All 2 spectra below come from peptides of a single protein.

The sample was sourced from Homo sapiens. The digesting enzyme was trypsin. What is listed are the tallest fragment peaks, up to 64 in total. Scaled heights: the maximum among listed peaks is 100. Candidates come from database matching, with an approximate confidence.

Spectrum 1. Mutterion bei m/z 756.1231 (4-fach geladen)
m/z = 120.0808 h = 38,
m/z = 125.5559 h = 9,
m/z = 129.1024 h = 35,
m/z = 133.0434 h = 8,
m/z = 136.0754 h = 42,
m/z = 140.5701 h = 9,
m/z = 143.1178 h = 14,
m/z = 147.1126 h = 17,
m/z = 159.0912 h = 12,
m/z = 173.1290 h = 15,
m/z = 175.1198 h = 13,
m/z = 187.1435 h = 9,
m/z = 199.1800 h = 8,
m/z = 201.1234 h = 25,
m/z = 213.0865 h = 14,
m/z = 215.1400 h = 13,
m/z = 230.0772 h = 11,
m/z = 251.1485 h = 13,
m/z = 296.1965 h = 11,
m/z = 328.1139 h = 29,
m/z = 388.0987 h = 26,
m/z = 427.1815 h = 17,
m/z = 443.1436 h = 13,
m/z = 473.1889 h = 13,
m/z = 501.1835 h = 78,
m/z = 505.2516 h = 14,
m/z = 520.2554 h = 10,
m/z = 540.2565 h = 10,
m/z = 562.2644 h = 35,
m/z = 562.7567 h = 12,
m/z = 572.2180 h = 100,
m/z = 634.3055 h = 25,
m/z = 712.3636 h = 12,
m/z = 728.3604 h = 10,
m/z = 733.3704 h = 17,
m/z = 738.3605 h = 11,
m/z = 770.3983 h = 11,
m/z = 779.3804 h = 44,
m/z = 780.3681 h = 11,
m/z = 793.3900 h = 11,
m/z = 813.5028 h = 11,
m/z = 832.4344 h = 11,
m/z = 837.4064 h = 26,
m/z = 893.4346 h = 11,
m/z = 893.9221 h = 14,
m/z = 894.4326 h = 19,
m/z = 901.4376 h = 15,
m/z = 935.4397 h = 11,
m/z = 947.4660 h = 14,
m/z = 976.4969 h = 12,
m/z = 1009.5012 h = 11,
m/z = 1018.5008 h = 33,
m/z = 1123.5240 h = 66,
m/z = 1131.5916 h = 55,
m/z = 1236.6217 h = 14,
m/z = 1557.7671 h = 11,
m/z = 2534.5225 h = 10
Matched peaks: 129.1024 is y1-18 | 136.0754 is imm(Y) | 147.1126 is y1 | 230.0772 is internal DGG | 251.1485 is b2 | 328.1139 is internal DPD | 427.1815 is internal PDDV | 505.2516 is y4 | 562.2644 is b10^2+ | 634.3055 is y5 | 733.3704 is y6 | 779.3804 is y14^2+ | 793.3900 is b6 | 832.4344 is y7 | 893.4346 is y16^2+ | 894.4326 is b7 | 947.4660 is y8 | 1018.5008 is y9 | 1123.5240 is b10 | 1131.5916 is y10 | 1236.6217 is b11 | 1557.7671 is y14
Proposed peptides: {"IHHLEYTDGGILDPDDVLADVVEDKDK": 0.99}

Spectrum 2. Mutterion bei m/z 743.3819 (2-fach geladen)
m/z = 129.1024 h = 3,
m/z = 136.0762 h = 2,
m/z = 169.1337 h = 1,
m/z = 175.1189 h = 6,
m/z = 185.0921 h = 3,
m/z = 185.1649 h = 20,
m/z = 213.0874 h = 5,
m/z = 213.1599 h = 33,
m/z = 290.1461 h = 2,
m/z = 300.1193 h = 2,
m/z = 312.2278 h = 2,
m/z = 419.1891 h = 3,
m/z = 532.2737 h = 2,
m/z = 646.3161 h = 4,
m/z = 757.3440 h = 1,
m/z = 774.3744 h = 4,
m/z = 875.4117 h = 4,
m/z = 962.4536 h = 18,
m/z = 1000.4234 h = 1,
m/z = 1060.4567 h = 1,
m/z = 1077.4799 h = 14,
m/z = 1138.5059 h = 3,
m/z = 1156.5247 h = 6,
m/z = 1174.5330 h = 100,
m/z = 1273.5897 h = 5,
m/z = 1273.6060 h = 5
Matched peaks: 175.1189 is y1 | 185.0921 is internal PD-28 | 185.1649 is a2 | 213.0874 is internal PD | 213.1599 is b2 | 290.1461 is y2 | 300.1193 is internal PDS | 312.2278 is b3 | 419.1891 is y3 | 532.2737 is y4 | 646.3161 is y5 | 757.3440 is y6-17 | 774.3744 is y6 | 962.4536 is y8 | 1060.4567 is y9-17 | 1077.4799 is y9 | 1156.5247 is y10-18 | 1174.5330 is y10 | 1273.6060 is y11
Proposed peptides: {"LVVPDSTQNLEDR": 0.99}

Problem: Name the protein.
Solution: Partitioning defective 3 homolog B (PARD3B, Q8TEW8).

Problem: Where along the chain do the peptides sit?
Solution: IHHLEYTDGGILDPDDVLADVVEDKDK (48-74), LVVPDSTQNLEDR (165-177).

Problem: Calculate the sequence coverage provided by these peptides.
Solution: Covered: 40 of 1205 residues = 3%.